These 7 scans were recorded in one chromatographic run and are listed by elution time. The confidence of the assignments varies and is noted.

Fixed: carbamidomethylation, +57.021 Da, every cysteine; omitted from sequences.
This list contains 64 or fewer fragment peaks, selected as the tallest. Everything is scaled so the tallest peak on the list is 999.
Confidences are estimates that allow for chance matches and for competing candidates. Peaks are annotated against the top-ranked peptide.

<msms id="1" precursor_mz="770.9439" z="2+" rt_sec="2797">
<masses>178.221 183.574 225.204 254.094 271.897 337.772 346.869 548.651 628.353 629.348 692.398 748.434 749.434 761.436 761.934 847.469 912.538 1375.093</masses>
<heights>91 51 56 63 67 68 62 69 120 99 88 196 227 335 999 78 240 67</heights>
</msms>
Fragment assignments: 629.348 y5, 912.538 y8, 628.353 b5, 761.436 precursor-H2O²⁺, 761.934 precursor-NH3²⁺
Putative peptide: TRRVDAVIPPYPR as its M+1 isotope - 60%; another sequence or form - 40%

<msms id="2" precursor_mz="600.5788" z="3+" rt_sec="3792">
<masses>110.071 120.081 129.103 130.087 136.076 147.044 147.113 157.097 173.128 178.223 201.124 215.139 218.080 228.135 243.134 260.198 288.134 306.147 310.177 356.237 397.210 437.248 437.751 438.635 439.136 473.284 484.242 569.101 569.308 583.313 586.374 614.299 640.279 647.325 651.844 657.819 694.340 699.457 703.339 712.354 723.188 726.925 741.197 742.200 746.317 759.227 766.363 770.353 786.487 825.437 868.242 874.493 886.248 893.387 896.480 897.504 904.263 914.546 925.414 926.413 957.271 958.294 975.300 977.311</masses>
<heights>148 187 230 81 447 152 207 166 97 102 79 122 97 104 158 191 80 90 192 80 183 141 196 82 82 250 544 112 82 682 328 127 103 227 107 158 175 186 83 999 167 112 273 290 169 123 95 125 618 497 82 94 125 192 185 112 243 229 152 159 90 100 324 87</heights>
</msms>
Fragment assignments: 147.113 y1, 310.177 y2, 397.210 y3, 484.242 y4, 583.313 y5, 712.354 y6, 825.437 y7, 896.480 y8, 157.097 b2, 741.197 b7, 904.263 b8, 975.300 b9, 130.087 y1-NH3, 694.340 y6-H2O, 723.188 b7-H2O, 886.248 b8-H2O, 957.271 b9-H2O, 129.103 a2, 215.139 int LE-CO, 243.134 int LE, 136.076 immonium Y
Putative peptide: VGSEAEDYALEVSSYK, carrying an iron(III) ion in place of three protons (+52.911 Da) at an undetermined site - 90%

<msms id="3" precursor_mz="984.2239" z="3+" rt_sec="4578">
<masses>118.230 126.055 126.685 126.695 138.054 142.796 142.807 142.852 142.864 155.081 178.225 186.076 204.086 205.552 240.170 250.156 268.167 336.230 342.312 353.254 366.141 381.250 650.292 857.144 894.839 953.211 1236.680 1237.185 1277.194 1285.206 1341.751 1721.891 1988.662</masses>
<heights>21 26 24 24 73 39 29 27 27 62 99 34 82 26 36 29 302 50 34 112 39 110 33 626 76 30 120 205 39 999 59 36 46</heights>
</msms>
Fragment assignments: 1236.680 y21²⁺, 1285.206 y22²⁺, 1341.751 y23²⁺, 894.839 y23³⁺, 155.081 b2, 268.167 b3, 381.250 b4, 250.156 b3-H2O, 240.170 a3, 353.254 a4, 1237.185 y21²⁺ 13C
Putative peptide: GPILPPESFVVLHRPTQHQILTNLSR as its M+1 isotope - 60%; another sequence or form - 40%

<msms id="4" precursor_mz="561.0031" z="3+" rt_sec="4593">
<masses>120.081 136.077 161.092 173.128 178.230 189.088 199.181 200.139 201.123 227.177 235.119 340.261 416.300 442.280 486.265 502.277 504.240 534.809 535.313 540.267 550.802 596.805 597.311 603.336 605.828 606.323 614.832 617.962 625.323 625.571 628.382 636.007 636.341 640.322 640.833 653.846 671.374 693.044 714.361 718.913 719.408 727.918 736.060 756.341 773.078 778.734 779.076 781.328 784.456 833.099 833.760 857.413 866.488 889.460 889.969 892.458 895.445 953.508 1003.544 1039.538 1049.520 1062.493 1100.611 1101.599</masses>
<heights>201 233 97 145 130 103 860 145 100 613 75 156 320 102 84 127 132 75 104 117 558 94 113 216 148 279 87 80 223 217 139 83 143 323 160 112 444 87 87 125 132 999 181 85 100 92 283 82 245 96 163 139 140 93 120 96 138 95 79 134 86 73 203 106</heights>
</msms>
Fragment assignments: 416.300 y3, 628.382 y5, 866.488 y7, 1003.544 y8, 502.277 y8²⁺, 1100.611 y9, 550.802 y9²⁺, 614.832 y10²⁺, 671.374 y11²⁺, 727.918 y12²⁺, 784.456 y13²⁺, 227.177 b2, 340.261 b3, 200.139 y3-NH3²⁺, 605.828 y10-H2O²⁺, 606.323 y10-NH3²⁺, 718.913 y12-H2O²⁺, 719.408 y12-NH3²⁺, 199.181 a2, 235.119 int PH
Putative peptide: LLLIQPHHTPDLRK - 99%
Calculated mass: 1679.9835 Da; Specificity: one end was not made by the enzyme

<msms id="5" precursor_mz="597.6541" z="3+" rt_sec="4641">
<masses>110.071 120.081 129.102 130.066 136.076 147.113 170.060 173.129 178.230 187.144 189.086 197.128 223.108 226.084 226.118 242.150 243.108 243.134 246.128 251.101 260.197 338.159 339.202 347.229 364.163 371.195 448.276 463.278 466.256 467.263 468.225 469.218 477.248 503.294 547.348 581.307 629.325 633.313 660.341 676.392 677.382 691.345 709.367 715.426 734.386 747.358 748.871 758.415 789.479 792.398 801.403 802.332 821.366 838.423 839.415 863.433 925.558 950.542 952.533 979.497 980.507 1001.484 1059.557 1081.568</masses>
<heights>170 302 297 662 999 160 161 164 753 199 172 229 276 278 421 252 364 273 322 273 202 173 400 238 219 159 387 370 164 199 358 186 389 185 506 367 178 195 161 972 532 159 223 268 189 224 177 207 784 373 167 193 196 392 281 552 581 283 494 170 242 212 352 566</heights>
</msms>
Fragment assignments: 147.113 y1, 260.197 y2, 347.229 y3, 448.276 y4, 547.348 y5, 676.392 y6, 789.479 y7, 952.533 y8, 1081.568 y9, 243.108 b2, 468.225 b4, 581.307 b5, 709.367 b6, 1001.484 b8, 129.102 y1-H2O, 226.084 b2-NH3, 691.345 b6-H2O, 821.366 b7-NH3, 339.202 int PQI, 371.195 int IQE, 467.263 int QPQI, 136.076 immonium Y
Putative peptide: NQPQIQEYLEVTSLK as its M+1 isotope - 99%
Calculated mass: 1788.9258 Da

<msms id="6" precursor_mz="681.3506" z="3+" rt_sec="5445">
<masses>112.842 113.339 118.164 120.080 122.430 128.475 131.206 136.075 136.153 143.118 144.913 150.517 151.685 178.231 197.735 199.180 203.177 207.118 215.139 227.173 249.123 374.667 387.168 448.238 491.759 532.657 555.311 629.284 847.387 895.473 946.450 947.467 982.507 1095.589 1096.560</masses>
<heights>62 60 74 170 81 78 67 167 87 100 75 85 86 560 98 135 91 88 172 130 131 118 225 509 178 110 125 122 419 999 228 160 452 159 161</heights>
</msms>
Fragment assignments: 895.473 y8, 448.238 y8²⁺, 982.507 y9, 491.759 y9²⁺, 1095.589 y10, 847.387 b7, 946.450 b8, 387.168 b3-H2O, 249.123 a2, 120.080 immonium F
Putative peptide: EFQIEEAVISPGFNVFSK as its M+1 isotope - 60%; another sequence or form - 40%

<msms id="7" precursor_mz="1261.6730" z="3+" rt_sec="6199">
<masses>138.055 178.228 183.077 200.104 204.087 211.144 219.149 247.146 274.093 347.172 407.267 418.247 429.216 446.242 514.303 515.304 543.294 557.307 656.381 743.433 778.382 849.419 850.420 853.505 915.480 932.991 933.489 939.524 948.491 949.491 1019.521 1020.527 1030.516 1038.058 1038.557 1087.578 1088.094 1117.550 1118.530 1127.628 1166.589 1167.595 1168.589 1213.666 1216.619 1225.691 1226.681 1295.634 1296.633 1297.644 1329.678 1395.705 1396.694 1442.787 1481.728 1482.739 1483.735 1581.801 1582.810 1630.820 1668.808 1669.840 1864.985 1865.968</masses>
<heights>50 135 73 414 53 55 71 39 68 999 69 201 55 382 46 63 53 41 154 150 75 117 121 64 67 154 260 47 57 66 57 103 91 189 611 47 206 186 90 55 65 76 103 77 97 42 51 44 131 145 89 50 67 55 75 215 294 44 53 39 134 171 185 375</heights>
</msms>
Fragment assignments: 743.433 y7, 915.480 y9, 1030.516 y10, 1117.550 y11, 1216.619 y12, 1329.678 y13, 1442.787 y14, 1213.666 b11
Putative peptide: AIFILNEANNLGMLDPNSVSLIILVSDGDPTVGELK as its M+1 isotope - 55%; another sequence or form - 45%

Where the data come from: enzyme=trypsin. Note that the data were acquired on Orbitrap Fusion Lumos with HCD fragmentation.